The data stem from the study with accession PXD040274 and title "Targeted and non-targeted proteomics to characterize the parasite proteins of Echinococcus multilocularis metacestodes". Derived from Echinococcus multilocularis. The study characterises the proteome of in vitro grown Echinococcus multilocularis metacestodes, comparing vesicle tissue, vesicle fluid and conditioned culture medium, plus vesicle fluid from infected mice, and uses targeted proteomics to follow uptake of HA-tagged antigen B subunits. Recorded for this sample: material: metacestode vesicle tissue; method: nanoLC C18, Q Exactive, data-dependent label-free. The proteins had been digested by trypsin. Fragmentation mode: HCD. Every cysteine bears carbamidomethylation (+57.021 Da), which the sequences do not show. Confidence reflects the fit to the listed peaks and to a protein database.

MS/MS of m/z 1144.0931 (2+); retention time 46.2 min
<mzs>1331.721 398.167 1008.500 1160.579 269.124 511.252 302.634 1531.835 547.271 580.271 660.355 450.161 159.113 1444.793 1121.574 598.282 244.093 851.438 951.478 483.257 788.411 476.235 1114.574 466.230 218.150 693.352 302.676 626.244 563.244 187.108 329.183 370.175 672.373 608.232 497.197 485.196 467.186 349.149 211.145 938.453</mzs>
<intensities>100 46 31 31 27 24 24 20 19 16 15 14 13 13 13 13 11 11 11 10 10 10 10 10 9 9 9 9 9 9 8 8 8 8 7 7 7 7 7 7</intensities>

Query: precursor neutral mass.
Using (m/z − 1.00728) × 2, the mass is 2286.172 Da.

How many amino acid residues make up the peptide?
The peptide is 22 residues long.

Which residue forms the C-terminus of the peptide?
Residue: lysine (K).

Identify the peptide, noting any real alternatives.
ASSPGNELSLPLLGYQLAEEAK [99%]

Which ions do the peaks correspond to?
211.145 = int. LP, 218.150 = y(2), 244.093 = int. NE, 269.124 = int. PGN, 329.183 = y(3)-H2O, 349.149 = int. GYQ, 398.167 = int. PGNE, 476.235 = y(4), 497.197 = b(6)-NH3, 511.252 = int. PGNEL, 547.271 = y(5), 598.282 = int. PGNELS, 626.244 = b(7)-NH3, 660.355 = y(6), 672.373 = int. PLLGYQ, 788.411 = y(7), 938.453 = b(10)-H2O, 951.478 = y(8), 1008.500 = y(9), 1121.574 = y(10), 1331.721 = y(12), 1444.793 = y(13), 1531.835 = y(14)

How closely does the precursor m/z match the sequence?
Theoretical m/z 1144.0944; mass error -1.2 ppm.

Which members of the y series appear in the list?
y2, y4, y5, y6, y7, y8, y9, y10, y12, y13 and y14.

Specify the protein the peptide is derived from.
Hypothetical transcript (EmuJ_000097300, A0A087VYE7), residues 828 to 849.

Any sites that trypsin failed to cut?
No missed cleavages.